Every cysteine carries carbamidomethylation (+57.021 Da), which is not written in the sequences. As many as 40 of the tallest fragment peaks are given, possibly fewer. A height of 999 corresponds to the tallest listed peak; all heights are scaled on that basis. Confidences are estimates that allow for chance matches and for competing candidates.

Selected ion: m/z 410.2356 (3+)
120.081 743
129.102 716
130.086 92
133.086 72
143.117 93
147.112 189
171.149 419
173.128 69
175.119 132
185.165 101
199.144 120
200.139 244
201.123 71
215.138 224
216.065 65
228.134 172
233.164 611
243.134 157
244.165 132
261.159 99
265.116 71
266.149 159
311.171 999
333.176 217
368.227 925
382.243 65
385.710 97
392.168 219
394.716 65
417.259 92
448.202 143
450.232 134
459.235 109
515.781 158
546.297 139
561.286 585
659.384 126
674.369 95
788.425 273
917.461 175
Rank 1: VVLEELENKR
Match confidence: 99%
Next best: none
Elemental formula: C53H93N15O18
Calculated mass: 1227.6823 Da
Bonds covered: 7 of 9
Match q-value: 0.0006
Protein: LIM-type zinc finger-containing protein (DDB_G0290575, Q54FV6)
Location: 267-276
Organism: Dictyostelium discoideum
Order not fixed by the main ion series: N8-K9
Explained peaks: a2 at 171.149; y1 at 175.119; b2 at 199.144; y6-H2O^2 at 385.710; y6^2 at 394.716; y3 at 417.259; y7-H2O^2 at 450.232; y7^2 at 459.235; y8^2 at 515.781; y4 at 546.297; y5 at 659.384; y6 at 788.425; y7 at 917.461

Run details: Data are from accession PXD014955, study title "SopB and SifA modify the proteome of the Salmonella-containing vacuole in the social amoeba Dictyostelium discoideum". The study's record names Dictyostelium discoideum and Salmonella enterica subsp. enterica serovar Typhimurium str. 14028S. Experimental condition: fraction: gel slice 1. Digest: trypsin. Instrument: Q Exactive (fragmentation by HCD).